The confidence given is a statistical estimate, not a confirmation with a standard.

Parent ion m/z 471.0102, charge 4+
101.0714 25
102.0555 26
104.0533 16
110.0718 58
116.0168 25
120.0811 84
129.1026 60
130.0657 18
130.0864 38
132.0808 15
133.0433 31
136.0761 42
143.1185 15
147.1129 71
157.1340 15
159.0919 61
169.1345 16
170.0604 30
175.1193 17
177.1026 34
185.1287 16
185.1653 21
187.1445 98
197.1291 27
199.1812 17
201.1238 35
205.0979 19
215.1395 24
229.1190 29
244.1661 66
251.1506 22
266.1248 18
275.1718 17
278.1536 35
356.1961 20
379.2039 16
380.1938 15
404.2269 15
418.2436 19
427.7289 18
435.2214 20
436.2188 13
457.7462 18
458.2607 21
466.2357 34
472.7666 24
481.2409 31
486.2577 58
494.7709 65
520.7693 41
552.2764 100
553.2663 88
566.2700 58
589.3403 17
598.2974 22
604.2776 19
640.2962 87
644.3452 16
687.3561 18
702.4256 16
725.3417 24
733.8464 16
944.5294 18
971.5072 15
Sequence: IHETIETINQLK(cam)TQR
P(correct): 0.40
Precursor neutral mass: 1880.012 Da
Labelled peaks:
- y1, 175.1193
- y3, 404.2269
- y4, 589.3403
- y5, 702.4256
- y7, 944.5294
- y7++, 472.7666
- b2, 251.1506
- b3, 380.1938
- b4, 481.2409
- immonium Q, 101.0714
- immonium E, 102.0555
- immonium H, 110.0718

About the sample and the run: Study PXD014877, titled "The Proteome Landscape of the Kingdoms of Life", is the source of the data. Sample conditions: organism: Gallus gallus; fraction: high-pH fraction 7. The protein sample was treated with trypsin for digestion. Mass spectrometer Q Exactive, fragmentation HCD.